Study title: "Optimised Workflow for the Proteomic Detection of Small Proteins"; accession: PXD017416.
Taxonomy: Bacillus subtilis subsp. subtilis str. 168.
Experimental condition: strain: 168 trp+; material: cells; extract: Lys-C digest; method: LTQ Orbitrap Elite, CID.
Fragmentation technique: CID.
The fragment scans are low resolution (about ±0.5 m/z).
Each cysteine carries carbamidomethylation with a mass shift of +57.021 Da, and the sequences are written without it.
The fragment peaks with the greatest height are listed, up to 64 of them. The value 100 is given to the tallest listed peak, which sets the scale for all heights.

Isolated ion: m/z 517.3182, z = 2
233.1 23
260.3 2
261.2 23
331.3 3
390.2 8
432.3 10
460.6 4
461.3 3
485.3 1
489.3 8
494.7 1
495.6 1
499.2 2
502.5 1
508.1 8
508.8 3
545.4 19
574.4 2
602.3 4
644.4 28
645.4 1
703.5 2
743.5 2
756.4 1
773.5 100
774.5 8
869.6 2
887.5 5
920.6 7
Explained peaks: 260.3 (y2) | 331.3 (y3) | 432.3 (y4) | 545.4 (y5) | 644.4 (y6) | 773.5 (y7) | 920.6 (y8) | 261.2 (b2) | 390.2 (b3) | 489.3 (b4) | 602.3 (b5) | 703.5 (b6) | 774.5 (b7) | 887.5 (b8) | 233.1 (a2) | 645.4 (y6 M+1)
Hits:
1) LFEVITALK (very high, 99%)
Modifications: none
Chemical formula: C50H84N10O13
Theoretical neutral mass: 1032.6219 Da
Precursor error: -0.1 ppm
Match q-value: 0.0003
Protein match: Ribose import ATP-binding protein RbsA (rbsA, P36947)
Precursor neutral mass: 1032.622 Da
Order not fixed by the main ion series: none